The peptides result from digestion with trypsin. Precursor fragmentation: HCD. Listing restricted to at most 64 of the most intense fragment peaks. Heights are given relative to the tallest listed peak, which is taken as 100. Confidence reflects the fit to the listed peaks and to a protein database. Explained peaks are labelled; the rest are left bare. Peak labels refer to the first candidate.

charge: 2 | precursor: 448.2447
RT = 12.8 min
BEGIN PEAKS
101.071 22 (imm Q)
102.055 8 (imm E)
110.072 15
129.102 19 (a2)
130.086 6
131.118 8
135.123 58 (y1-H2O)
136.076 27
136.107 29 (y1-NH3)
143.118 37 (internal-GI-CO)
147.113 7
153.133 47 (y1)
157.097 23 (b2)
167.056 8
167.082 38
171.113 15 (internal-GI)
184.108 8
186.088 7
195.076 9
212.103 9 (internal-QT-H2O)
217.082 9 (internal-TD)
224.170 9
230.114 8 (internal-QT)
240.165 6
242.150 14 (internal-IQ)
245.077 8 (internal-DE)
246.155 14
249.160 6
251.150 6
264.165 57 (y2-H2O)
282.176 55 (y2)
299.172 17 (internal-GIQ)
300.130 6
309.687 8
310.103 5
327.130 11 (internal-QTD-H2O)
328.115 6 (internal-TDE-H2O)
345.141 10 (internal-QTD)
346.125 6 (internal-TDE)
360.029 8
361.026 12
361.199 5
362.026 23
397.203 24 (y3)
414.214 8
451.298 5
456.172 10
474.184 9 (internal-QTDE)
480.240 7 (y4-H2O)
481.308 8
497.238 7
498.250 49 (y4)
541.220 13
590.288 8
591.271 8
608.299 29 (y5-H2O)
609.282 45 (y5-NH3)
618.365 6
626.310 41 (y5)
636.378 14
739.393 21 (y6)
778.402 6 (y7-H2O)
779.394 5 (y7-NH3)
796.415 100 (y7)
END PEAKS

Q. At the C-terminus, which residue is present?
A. Residue: lysine (K).

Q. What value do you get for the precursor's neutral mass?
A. The calculation (m/z − 1.00728) × 2 returns 894.475 Da.

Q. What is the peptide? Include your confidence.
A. {"VGIQTDEK(+6.02)": "99%"}

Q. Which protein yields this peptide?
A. Glutathione reductase, mitochondrial (Gsr, P47791), residues 325 to 332.

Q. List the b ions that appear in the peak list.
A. b2.

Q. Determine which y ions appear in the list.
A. y1, y2, y3, y4, y5, y6 and y7.

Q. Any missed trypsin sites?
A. Count: 0.